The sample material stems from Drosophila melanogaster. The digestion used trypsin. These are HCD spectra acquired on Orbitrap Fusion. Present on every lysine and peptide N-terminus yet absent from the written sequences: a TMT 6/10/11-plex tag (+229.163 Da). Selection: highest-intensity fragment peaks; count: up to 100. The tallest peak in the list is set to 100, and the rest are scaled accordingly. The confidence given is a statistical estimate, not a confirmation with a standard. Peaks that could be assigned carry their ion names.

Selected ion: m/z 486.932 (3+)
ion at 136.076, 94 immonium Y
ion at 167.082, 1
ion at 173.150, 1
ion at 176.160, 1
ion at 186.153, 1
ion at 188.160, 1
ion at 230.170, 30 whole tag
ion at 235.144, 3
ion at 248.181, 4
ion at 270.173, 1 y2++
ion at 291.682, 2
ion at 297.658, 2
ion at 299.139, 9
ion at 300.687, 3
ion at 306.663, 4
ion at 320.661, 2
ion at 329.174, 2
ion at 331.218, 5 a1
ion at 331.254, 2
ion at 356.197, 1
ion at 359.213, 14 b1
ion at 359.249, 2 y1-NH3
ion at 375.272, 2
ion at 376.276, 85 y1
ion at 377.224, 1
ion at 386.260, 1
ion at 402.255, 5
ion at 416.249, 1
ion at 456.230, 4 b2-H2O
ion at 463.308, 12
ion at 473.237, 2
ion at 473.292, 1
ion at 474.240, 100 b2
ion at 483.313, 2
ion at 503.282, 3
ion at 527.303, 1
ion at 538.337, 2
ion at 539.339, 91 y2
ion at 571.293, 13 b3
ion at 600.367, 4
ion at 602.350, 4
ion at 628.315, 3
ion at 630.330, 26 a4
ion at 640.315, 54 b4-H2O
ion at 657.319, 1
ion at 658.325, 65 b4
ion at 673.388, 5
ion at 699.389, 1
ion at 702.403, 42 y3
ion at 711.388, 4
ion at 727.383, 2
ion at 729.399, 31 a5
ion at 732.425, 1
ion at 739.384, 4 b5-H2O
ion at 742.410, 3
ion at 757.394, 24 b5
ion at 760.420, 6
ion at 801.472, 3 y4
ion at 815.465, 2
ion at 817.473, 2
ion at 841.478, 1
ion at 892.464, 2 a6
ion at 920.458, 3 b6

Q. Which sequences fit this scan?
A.
#1 EDPSVYYK, firm

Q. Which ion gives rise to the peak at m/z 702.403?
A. The peak at m/z 702.403 is the ion y3, which here means the last 3 residues (YYK), charge 1+.